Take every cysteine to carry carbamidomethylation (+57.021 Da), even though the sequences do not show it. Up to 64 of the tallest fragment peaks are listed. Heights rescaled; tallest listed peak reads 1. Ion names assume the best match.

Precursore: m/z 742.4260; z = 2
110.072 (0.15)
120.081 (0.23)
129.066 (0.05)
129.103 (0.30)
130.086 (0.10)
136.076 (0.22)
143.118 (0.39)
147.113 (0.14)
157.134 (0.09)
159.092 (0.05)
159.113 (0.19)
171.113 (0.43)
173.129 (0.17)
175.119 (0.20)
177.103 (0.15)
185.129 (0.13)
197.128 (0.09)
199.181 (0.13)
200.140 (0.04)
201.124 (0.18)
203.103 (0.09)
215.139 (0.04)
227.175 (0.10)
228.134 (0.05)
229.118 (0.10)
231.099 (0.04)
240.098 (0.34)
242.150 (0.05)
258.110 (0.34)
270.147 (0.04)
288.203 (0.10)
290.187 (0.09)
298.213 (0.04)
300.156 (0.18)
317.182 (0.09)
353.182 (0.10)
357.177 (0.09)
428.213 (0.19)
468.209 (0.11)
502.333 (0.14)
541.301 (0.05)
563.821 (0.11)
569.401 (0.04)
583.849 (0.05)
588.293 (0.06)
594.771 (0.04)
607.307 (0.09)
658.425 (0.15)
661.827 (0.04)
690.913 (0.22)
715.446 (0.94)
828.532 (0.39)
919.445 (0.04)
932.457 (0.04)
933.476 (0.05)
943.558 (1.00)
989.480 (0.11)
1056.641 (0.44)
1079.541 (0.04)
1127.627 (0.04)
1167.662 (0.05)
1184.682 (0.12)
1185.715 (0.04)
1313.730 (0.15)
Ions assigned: y1 at 175.119 | y2 at 288.203 | y4 at 502.333 | y6 at 658.425 | y7 at 715.446 | y8 at 828.532 | y9 at 943.558 | y10 at 1056.641 | b2 at 171.113 | b3 at 300.156 | b4 at 428.213 | b5 at 541.301 | y11-H2O^2 at 583.849 | a2 at 143.118 | internal VT-CO at 173.129 | internal TL-H2O at 197.128 | internal LL-CO at 199.181 | internal VT at 201.124 | internal TL at 215.139 | internal LL at 227.175 | internal IGG at 228.134 | internal VE at 229.118 | internal EQ-H2O at 240.098 | internal QI at 242.150 | internal EQ at 258.110 | internal VEQ at 357.177
Proposed sequence: AVEQIDIGGVTLLR [confident]
PTMs: none | Matched intensity: 63% | Bonds covered: 10 of 13 | Measured neutral mass: 1482.837 Da | Order not shown by the fragments: A1-V2, G9-V10, T11-L12

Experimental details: Organism: Homo sapiens. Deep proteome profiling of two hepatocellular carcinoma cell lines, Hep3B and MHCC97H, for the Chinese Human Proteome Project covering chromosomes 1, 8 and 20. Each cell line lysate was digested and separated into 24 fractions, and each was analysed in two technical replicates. The sample: run type: fraction series; strain: Hep3B; material: cells; health: hepatocellular carcinoma; method: Q Exactive, data-dependent LC-MS/MS; fraction: fraction 10. Fragmentation technique: HCD.